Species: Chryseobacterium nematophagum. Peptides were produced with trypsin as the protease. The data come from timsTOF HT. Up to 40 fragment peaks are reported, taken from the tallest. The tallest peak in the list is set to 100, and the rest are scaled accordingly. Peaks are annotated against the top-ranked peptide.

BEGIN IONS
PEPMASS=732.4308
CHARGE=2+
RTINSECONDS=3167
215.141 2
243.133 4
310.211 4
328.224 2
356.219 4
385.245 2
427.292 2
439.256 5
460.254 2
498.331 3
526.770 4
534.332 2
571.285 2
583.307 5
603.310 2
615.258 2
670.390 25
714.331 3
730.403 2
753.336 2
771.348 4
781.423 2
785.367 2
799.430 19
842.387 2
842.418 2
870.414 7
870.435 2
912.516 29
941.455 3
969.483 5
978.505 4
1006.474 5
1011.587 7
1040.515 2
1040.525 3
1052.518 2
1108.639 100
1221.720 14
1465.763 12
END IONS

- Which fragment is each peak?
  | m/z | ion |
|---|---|
| 460.254 | y5 |
| 670.390 | y7 |
| 799.430 | y8 |
| 912.516 | y9 |
| 1011.587 | y10 |
| 1108.639 | y11 |
| 1221.720 | y12 |
| 243.133 | b2 |
| 356.219 | b3 |
| 781.423 | y8-H2O |
| 534.332 | b5-H2O |
| 215.141 | a2 |
| 328.224 | a3 |
| 310.211 | int(LPV) |
| 439.256 | int(PVLE) |

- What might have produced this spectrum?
    ELLPVLEPIAQGGK [0.99]

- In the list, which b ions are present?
  b2 and b3.